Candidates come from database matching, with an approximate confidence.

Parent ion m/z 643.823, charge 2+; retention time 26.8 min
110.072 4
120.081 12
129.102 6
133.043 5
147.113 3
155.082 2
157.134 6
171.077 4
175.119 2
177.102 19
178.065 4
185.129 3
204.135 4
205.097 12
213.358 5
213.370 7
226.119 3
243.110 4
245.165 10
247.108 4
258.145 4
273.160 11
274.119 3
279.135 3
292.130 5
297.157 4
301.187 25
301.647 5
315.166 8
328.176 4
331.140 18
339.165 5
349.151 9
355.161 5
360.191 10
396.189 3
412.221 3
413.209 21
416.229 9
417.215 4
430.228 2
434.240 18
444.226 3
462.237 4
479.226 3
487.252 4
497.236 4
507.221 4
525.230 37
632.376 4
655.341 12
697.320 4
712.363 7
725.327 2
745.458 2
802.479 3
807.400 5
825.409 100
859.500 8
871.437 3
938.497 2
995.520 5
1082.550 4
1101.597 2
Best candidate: GFSGLP(ox)GPAGEPGK
How sure: good, 90%
Close rivals: none
PTMs: oxidation on P6
Chemical formula: C57H87N15O19
Calculated monoisotopic mass: 1285.6303 Da
Intensity explained: 72%
Cleavages seen: 11 of 13
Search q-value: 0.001
Assigned peaks: 147.11 y1 +K, 204.14 y2 +G, 301.19 y3 +P, 430.23 y4 +E, 487.25 y5 +G, 655.34 y7 +PA, 328.18 y7 2+, 712.36 y8 +G, 825.41 y9 +P(ox), 413.21 y9 2+, 938.50 y10 +L, 995.52 y11 +G, 1082.55 y12 +S, 205.10 b2 +GF, 292.13 b3 +S, 349.15 b4 +G, 462.24 b5 +L, 129.10 y1-H2O, 412.22 y4-H2O, 807.40 y9-H2O, 274.12 b3-H2O, 331.14 b4-H2O, 444.23 b5-H2O, 177.10 a2, 434.24 a5, 155.08 internal-GP, 171.08 internal-P(ox)G, 226.12 internal-GPA, 258.15 internal-SGL, 339.17 internal-P(ox)GPA, 355.16 internal-PAGE, 396.19 internal-P(ox)GPAG, 525.23 internal-P(ox)GPAGE, 120.08 F immonium

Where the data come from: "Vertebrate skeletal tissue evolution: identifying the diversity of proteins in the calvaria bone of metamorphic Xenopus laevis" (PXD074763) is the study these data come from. The material is from Xenopus laevis. Sample conditions: material: calvaria bone (frontoparietal); time: stage NF60 (metamorphic tadpole). enzyme=trypsin. Fragmentation by HCD; spectra measured on Q Exactive HF-X.